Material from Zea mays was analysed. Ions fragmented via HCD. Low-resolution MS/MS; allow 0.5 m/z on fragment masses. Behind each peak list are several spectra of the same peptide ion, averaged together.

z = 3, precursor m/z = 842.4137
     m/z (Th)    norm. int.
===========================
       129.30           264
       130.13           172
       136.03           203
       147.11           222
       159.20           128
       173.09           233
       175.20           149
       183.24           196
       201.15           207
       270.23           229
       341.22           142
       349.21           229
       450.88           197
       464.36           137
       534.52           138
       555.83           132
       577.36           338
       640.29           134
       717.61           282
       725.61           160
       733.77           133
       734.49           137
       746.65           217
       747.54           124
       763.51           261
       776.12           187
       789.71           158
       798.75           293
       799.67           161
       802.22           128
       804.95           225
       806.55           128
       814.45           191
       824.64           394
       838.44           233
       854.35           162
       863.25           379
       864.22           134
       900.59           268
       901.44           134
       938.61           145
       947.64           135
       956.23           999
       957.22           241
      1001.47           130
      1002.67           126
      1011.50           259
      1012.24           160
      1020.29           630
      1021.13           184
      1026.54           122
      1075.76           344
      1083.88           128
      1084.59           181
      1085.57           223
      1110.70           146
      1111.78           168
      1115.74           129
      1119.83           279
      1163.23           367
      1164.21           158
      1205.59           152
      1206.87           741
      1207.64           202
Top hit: LSSAQQWEEAREPLHADIDTTK
Certainty: near certain
PTMs: none; Theoretical neutral mass: 2524.2194 Da; Explained intensity: 50%; Bonds covered: 14 of 21; Residues the ladder does not order: A4-Q5, A10-E12, P13-L14, A16-D17
Labelled peaks:
147.11,y1
159.20,imm(W)
173.09,a2
175.20,y3^2
183.24,b2-18
201.15,b2
270.23,b3-18
341.22,b4-18
349.21,y3
450.88,y8^2
464.36,y4
555.83,y10^2
577.36,y5
733.77,y13^2
763.51,y7
798.75,y14^2 or y21-18^3
863.25,y15^2
900.59,y8
901.44,y8 13C
956.23,y16^2
1020.29,y17^2
1110.70,y10
1119.83,y19^2
1163.23,y20^2
1206.87,y21^2